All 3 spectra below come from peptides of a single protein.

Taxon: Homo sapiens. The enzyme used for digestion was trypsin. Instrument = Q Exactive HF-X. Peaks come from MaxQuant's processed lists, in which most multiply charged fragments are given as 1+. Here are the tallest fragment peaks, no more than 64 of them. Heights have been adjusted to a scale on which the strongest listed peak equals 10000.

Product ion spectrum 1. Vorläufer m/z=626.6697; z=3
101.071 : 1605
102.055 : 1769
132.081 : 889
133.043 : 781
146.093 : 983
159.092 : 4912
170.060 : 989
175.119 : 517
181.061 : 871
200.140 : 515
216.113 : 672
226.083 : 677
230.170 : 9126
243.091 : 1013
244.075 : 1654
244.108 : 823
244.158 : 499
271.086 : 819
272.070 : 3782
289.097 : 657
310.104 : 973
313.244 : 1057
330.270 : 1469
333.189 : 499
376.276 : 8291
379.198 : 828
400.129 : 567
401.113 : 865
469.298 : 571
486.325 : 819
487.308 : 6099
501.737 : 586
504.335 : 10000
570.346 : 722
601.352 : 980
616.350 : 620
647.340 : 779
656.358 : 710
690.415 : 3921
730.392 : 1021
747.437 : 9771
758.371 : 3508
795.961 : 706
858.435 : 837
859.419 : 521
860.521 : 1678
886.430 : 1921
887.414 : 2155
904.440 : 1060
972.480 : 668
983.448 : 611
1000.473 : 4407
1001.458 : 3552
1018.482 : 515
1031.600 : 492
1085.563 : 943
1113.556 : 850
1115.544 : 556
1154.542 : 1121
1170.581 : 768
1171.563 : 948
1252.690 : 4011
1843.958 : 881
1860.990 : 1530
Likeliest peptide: QC(+57.02)EK(+229.16)ENLGWQK(+229.16)
Assignment confidence: 0.99
Other candidates: none
Labelled peaks:
101.071 : 1605 "a1+"
102.055 : 1769 "immonium E"
132.081 : 889 "?"
133.043 : 781 "immonium C(cam)"
146.093 : 983 "?"
159.092 : 4912 "immonium W"
170.060 : 989 "?"
175.119 : 517 "?"
181.061 : 871 "?"
200.140 : 515 "?"
216.113 : 672 "internal GW-CO"
226.083 : 677 "?"
230.170 : 9126 "whole tag"
243.091 : 1013 "?"
244.075 : 1654 "?"
244.108 : 823 "internal GW"
244.158 : 499 "y2-NH3++"
271.086 : 819 "b2-H2O+"
272.070 : 3782 "b2-NH3+"
289.097 : 657 "b2+"
310.104 : 973 "?"
313.244 : 1057 "?"
330.270 : 1469 "?"
333.189 : 499 "?"
376.276 : 8291 "y1+"
379.198 : 828 "b4-H2O++"
400.129 : 567 "b3-H2O+"
401.113 : 865 "b3-NH3+"
469.298 : 571 "?"
486.325 : 819 "y2-H2O+"
487.308 : 6099 "y2-NH3+"
501.737 : 586 "?"
504.335 : 10000 "y2+"
570.346 : 722 "?"
601.352 : 980 "internal K(+229.16)EN"
616.350 : 620 "internal EK(+229.16)E"
647.340 : 779 "internal C(+57.02)EK(+229.16)"
656.358 : 710 "?"
690.415 : 3921 "y3+"
730.392 : 1021 "internal EK(+229.16)EN"
747.437 : 9771 "y4+"
758.371 : 3508 "b4-NH3+"
795.961 : 706 "?"
858.435 : 837 "?"
859.419 : 521 "?"
860.521 : 1678 "y5+"
886.430 : 1921 "b5-H2O+"
887.414 : 2155 "b5-NH3+"
904.440 : 1060 "b5+"
972.480 : 668 "?"
983.448 : 611 "?"
1000.473 : 4407 "b6-H2O+"
1001.458 : 3552 "b6-NH3+"
1018.482 : 515 "b6+"
1031.600 : 492 "?"
1085.563 : 943 "?"
1113.556 : 850 "b7-H2O+"
1115.544 : 556 "?"
1154.542 : 1121 "?"
1170.581 : 768 "b8-H2O+"
1171.563 : 948 "b8-NH3+"
1252.690 : 4011 "?"
1843.958 : 881 "?"
1860.990 : 1530 "?"

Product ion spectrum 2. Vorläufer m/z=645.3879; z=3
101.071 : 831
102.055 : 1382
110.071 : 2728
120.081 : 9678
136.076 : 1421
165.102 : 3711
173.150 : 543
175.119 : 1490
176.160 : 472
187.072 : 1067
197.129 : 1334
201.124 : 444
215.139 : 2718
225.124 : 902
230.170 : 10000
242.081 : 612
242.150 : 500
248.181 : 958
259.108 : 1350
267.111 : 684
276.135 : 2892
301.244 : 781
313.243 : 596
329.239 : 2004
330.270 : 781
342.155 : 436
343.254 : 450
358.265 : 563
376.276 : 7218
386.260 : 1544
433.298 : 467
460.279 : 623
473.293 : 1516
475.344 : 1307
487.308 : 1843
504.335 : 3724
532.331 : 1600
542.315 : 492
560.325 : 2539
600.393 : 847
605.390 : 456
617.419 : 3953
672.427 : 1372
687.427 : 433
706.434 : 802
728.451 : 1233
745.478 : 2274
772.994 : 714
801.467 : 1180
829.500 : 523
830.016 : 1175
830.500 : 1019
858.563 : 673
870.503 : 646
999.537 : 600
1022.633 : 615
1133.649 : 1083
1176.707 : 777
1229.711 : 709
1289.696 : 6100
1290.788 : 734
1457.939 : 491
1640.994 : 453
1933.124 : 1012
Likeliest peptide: FQNSLK(+229.16)ELQLQK(+229.16)
Assignment confidence: 0.99
Other candidates: none
Labelled peaks:
101.071 : 831 "immonium Q"
102.055 : 1382 "immonium E"
110.071 : 2728 "?"
120.081 : 9678 "immonium F"
136.076 : 1421 "?"
165.102 : 3711 "?"
173.150 : 543 "?"
175.119 : 1490 "?"
176.160 : 472 "?"
187.072 : 1067 "?"
197.129 : 1334 "?"
201.124 : 444 "?"
215.139 : 2718 "?"
225.124 : 902 "?"
230.170 : 10000 "whole tag"
242.081 : 612 "?"
242.150 : 500 "?"
248.181 : 958 "?"
259.108 : 1350 "b2-NH3+"
267.111 : 684 "?"
276.135 : 2892 "b2+"
301.244 : 781 "?"
313.243 : 596 "?"
329.239 : 2004 "?"
330.270 : 781 "?"
342.155 : 436 "?"
343.254 : 450 "?"
358.265 : 563 "y1-H2O+"
376.276 : 7218 "y1+"
386.260 : 1544 "?"
433.298 : 467 "?"
460.279 : 623 "?"
473.293 : 1516 "?"
475.344 : 1307 "?"
487.308 : 1843 "y2-NH3+"
504.335 : 3724 "y2+"
532.331 : 1600 "?"
542.315 : 492 "?"
560.325 : 2539 "?"
600.393 : 847 "y3-NH3+"
605.390 : 456 "?"
617.419 : 3953 "y3+"
672.427 : 1372 "internal NSLK(+229.16)"
687.427 : 433 "internal SLK(+229.16)E"
706.434 : 802 "?"
728.451 : 1233 "y4-NH3+"
745.478 : 2274 "y4+"
772.994 : 714 "y9++"
801.467 : 1180 "?"
829.500 : 523 "?"
830.016 : 1175 "y10++"
830.500 : 1019 "?"
858.563 : 673 "y5+"
870.503 : 646 "?"
999.537 : 600 "?"
1022.633 : 615 "?"
1133.649 : 1083 "?"
1176.707 : 777 "?"
1229.711 : 709 "?"
1289.696 : 6100 "?"
1290.788 : 734 "?"
1457.939 : 491 "y8+"
1640.994 : 453 "?"
1933.124 : 1012 "?"

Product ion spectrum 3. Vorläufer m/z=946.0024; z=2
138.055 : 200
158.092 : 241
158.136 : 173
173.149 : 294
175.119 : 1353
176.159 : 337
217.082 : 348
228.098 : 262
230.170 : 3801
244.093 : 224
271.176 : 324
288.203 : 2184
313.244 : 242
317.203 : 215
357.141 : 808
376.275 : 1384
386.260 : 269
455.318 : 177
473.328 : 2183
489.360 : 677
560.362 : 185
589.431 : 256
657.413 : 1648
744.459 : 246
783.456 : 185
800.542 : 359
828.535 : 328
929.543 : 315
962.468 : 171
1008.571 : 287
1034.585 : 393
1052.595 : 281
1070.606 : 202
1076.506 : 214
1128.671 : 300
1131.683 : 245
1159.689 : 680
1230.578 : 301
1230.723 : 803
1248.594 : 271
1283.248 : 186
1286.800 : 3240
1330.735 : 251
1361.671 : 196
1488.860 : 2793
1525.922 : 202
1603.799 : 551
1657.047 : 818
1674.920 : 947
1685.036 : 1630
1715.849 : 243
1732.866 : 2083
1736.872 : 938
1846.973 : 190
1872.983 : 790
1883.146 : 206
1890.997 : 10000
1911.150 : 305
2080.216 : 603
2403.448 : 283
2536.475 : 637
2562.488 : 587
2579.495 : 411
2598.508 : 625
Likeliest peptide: SEADSDK(+229.16)NATILELR
Assignment confidence: 0.99
Other candidates: none
Labelled peaks:
138.055 : 200 "?"
158.092 : 241 "y1-NH3+"
158.136 : 173 "?"
173.149 : 294 "?"
175.119 : 1353 "y1+"
176.159 : 337 "?"
217.082 : 348 "b2+"
228.098 : 262 "?"
230.170 : 3801 "whole tag"
244.093 : 224 "?"
271.176 : 324 "y2-NH3+"
288.203 : 2184 "y2+"
313.244 : 242 "?"
317.203 : 215 "?"
357.141 : 808 "?"
376.275 : 1384 "?"
386.260 : 269 "?"
455.318 : 177 "?"
473.328 : 2183 "?"
489.360 : 677 "?"
560.362 : 185 "?"
589.431 : 256 "?"
657.413 : 1648 "?"
744.459 : 246 "y6+"
783.456 : 185 "?"
800.542 : 359 "?"
828.535 : 328 "?"
929.543 : 315 "y8+"
962.468 : 171 "b7+"
1008.571 : 287 "?"
1034.585 : 393 "?"
1052.595 : 281 "?"
1070.606 : 202 "?"
1076.506 : 214 "b8+"
1128.671 : 300 "?"
1131.683 : 245 "?"
1159.689 : 680 "?"
1230.578 : 301 "b10-H2O+"
1230.723 : 803 "?"
1248.594 : 271 "b10+"
1283.248 : 186 "?"
1286.800 : 3240 "y9+"
1330.735 : 251 "?"
1361.671 : 196 "b11+"
1488.860 : 2793 "y11+"
1525.922 : 202 "?"
1603.799 : 551 "b13+"
1657.047 : 818 "?"
1674.920 : 947 "y13+"
1685.036 : 1630 "?"
1715.849 : 243 "?"
1732.866 : 2083 "?"
1736.872 : 938 "?"
1846.973 : 190 "?"
1872.983 : 790 "?"
1883.146 : 206 "?"
1890.997 : 10000 "prec+"
1911.150 : 305 "?"
2080.216 : 603 "?"
2403.448 : 283 "?"
2536.475 : 637 "?"
2562.488 : 587 "?"
2579.495 : 411 "?"
2598.508 : 625 "?"

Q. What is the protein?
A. Desmoplakin (DSP, P15924).